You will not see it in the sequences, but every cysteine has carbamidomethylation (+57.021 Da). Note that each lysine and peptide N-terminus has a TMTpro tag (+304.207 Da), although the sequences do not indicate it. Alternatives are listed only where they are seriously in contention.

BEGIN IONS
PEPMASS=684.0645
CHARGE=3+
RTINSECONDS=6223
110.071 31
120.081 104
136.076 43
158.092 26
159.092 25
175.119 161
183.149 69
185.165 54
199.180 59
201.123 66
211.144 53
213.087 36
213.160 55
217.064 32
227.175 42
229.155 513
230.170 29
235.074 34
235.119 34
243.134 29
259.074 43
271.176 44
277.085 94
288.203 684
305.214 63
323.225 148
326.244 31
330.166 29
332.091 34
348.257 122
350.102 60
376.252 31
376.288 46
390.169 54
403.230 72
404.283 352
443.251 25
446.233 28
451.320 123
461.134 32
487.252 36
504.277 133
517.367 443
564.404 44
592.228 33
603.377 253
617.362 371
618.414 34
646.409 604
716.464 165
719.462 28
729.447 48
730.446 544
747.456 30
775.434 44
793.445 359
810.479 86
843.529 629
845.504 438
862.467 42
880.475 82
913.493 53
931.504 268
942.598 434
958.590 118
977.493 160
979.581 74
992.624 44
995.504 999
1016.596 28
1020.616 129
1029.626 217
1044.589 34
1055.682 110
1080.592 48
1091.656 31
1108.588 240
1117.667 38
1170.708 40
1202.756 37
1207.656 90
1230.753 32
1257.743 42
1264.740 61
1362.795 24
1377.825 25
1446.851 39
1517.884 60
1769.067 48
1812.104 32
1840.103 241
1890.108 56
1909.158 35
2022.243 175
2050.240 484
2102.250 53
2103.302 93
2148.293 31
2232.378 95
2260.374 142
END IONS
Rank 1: VLEM(+15.99)SDIVLLITDIR (prob. 0.99)
Modifications: oxidation on M4
Chemical formula: C85[13C]7H161N19[15N]2O28S
Calculated monoisotopic mass: 2049.1716 Da
Share of listed intensity explained: 61%
Cleavages seen: 14 of 14
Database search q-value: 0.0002
Protein: Guanine nucleotide-binding protein-like 1 (Gnl1, Q6MG06)
Fragment annotation: y1+ (175.119); y2+ (288.203); y3+ (403.230); y4+ (504.277); y5+ (617.362); y6+ (730.446); y7+ (843.529); y8+ (942.598); y9+ (1055.682); y10+ (1170.708); y11+ (1257.743); b1+ (404.283); b2+ (517.367); b3+ (646.409); b4+ (793.445); b5+ (880.475); b6+ (995.504); b7+ (1108.588); b8+ (1207.656); y1-NH3+ (158.092); y2-NH3+ (271.176); y4-NH3+ (487.252); b4-CH4SO+ (729.447); b4-H2O+ (775.434); b5-H2O+ (862.467); b6-CH4SO+ (931.504); b6-H2O+ (977.493); b7-CH4SO+ (1044.589); a1+ (376.288); a3+ (618.414); a7+ (1080.592); internal IV-CO (185.165); internal LL-CO (199.180); internal IV (213.160); internal M(+15.99)S-H2O (217.064); internal LL (227.175); internal M(+15.99)S (235.074); internal LE (243.134); internal EM(+15.99)-H2O (259.074); internal EM(+15.99) (277.085); internal IVL (326.244); internal ITD (330.166); internal M(+15.99)SD-H2O (332.091); internal M(+15.99)SD (350.102); internal LEM(+15.99) (390.169); internal LITD (443.251); cleaved tag (305.214)

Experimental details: The origin of the sample is Rattus norvegicus. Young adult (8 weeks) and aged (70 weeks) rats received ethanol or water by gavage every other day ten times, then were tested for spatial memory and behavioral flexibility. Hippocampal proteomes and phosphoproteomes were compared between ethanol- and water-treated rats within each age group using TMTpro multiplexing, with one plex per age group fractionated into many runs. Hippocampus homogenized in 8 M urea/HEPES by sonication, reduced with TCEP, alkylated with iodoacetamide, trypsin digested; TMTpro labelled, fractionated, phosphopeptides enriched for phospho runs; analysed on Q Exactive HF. Experimental condition: material: hippocampus; time: aged (70 weeks old at start); tmt mix: ethanol gavage and water gavage rats; fraction: 17. Enzymatic digestion was performed using trypsin. Tandem mass spectra were obtained on Q Exactive HF.